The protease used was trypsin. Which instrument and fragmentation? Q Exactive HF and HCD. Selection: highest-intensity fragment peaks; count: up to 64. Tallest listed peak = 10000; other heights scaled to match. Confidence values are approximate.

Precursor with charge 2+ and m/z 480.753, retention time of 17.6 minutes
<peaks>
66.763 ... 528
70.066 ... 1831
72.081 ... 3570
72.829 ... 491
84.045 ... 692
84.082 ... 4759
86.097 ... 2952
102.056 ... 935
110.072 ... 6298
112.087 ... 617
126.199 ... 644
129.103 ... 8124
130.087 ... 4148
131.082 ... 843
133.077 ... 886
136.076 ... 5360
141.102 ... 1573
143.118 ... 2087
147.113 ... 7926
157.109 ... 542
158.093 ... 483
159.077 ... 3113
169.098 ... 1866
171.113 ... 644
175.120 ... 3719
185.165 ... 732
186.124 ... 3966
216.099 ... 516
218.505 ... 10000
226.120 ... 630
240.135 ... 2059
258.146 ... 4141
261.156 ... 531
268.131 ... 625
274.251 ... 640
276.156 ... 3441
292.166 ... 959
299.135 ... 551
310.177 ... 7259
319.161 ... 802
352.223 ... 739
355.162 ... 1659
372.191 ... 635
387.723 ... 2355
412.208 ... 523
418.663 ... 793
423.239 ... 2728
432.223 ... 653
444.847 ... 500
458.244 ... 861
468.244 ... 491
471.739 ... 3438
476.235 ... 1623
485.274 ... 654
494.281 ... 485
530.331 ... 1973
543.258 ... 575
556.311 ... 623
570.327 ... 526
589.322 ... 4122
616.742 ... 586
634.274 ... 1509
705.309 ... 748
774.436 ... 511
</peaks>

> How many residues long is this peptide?
It contains 8 residues.

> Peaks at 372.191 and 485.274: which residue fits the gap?
gap=113.083; residue=leucine or isoleucine (L/I); residue mass=113.084

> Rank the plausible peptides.
DAK[+57.0215]LAEEK - 90%

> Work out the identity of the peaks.
129.103 y1-H2O | 147.113 y1 | 84.082 K-NH3 immonium | 130.087 y1-NH3 | 258.146 y2-H2O | 589.322 y5 | 276.156 y2 | 159.077 a2 | 86.097 L/I immonium | 423.239 y7++ | 387.723 y6++ | 355.162 b3-NH3 | 476.235 y4 | 102.056 E immonium | 84.045 E-H2O immonium | 485.274 b4 | 372.191 b3 | 556.311 b5 | 774.436 y6 | 468.244 b4-NH3

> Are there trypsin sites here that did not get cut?
None present.

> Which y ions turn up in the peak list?
y1, y2, y4, y5, y6 and y7.

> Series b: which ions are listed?
b3, b4 and b5.